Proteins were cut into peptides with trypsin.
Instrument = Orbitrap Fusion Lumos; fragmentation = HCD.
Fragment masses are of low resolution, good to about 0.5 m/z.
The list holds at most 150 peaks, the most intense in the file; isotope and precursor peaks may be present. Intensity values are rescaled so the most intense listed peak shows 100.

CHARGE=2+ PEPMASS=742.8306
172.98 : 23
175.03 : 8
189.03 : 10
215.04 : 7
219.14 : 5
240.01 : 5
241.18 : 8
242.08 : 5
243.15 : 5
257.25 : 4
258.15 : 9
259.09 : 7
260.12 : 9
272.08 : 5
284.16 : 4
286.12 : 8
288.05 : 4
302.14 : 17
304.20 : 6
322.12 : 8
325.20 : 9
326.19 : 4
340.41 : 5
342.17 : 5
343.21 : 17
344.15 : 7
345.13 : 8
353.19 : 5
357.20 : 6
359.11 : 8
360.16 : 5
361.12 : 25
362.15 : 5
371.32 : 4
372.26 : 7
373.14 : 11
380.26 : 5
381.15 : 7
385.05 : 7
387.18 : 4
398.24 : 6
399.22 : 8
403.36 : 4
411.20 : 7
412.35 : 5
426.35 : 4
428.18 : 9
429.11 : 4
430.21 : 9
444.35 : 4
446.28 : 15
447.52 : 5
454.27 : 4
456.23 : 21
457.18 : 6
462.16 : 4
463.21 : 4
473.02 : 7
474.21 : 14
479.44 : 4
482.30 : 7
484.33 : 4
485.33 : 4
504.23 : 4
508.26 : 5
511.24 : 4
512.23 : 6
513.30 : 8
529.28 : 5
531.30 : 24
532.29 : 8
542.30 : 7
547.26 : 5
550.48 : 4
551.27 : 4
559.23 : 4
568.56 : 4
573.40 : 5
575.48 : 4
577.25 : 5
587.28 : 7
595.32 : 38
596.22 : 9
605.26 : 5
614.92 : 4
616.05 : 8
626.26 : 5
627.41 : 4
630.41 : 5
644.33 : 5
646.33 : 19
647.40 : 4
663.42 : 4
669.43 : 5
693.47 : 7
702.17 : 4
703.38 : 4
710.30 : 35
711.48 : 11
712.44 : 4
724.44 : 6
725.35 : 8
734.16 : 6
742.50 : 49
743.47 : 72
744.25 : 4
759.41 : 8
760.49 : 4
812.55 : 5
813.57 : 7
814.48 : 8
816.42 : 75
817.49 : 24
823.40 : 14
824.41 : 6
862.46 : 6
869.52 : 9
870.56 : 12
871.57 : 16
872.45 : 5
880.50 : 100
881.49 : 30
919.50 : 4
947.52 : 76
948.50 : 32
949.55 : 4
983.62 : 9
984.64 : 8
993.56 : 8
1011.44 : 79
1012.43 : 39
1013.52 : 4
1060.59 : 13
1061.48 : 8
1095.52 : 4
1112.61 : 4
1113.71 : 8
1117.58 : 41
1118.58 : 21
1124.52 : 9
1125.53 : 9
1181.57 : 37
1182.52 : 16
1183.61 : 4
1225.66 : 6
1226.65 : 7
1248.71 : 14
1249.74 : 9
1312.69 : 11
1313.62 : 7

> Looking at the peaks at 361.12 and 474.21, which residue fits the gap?
They sit 113.09 apart, and that matches leucine or isoleucine (L/I) (residue mass 113.08).

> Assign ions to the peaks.
880.50: y8; 1011.44: y9; 1012.43: y9 iso1; 595.32: y5; 1181.57: y11; 710.30: y6; 881.49: y8 iso1; 361.12: b4; 172.98: b2; 456.23: b5-18; 343.21: b4-18; 1182.52: y11 iso1; 446.28: a5; 823.40: y7; 474.21: b5; 1312.69: y12; 711.48: y6 iso1; 1124.52: y10; 596.22: y5 iso1; 322.12: y2; 175.03: y1; 286.12: b3-18; 587.28: b6-18; 1313.62: y12 iso1; 457.18: b5-18 iso1; 824.41: y7 iso1; 508.26: y4; 362.15: b4 iso1; 605.26: b6; 644.33: b7-18

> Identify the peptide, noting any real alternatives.
TAMGLMGLDSGEM(+15.99)R
Chance of being right: 99%